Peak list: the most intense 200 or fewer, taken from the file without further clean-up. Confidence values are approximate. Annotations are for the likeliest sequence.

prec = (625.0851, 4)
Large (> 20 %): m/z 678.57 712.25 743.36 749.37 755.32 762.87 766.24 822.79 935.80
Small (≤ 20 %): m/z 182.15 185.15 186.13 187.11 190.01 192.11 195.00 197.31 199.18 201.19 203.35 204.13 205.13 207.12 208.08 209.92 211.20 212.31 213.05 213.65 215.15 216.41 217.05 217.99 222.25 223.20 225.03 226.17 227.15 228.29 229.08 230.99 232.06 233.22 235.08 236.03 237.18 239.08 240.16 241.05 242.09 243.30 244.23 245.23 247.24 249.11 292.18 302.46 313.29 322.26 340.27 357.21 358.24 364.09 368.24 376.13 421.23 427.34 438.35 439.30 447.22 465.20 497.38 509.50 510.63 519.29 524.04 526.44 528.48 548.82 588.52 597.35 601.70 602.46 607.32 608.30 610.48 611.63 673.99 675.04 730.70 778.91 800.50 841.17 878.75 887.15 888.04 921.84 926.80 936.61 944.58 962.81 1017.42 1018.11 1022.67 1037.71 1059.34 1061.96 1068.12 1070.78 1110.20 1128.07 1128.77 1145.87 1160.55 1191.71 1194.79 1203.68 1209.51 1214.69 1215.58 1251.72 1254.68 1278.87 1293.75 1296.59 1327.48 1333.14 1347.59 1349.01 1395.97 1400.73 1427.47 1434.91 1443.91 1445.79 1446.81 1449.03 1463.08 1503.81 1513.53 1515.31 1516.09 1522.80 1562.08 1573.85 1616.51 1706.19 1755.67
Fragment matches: 207.12: a2+ | 227.15: y2-NH3+ | 235.08: b2+ | 340.27: y3-NH3+ | 357.21: y3+ | 364.09: b3+ | 447.22: b4-H2O+ | 465.20: b4+ | 548.82: y15+++ | 601.70: y11++ | 678.57: y18+++ | 712.25: y19+++ | 730.70: y13++ | 749.37: y20-H2O+++ | 755.32: y20+++ | 766.24: y14++ | 778.91: y21+++ | 822.79: y15++ | 887.15: y16++ | 935.80: y17++ | 1017.42: y18++
Leading candidate: YAETYPELAEEFKLAISGKLPK, 0.99
Bonds covered: 11 of 21 | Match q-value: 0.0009 | Protein match: Transketolase (tkt, P66962) | Protein positions: 317-338 | Protein's organism: Staphylococcus aureus | Precursor neutral mass: 2496.311 Da | Order not shown by the fragments: F12-K19, L20-K22

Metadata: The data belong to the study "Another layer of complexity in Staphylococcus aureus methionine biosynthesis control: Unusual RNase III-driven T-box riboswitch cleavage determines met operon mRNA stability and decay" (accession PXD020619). Taxonomy: Staphylococcus aureus subsp. aureus str. Newman. Experimental condition: strain: Newman; material: cells; medium: chemically defined medium without methionine; treatment: methionine addition after methionine deprivation; dose: 10 mM methionine. Digestion of the proteins employed trypsin. Fragment masses are of low resolution, good to about 0.5 m/z.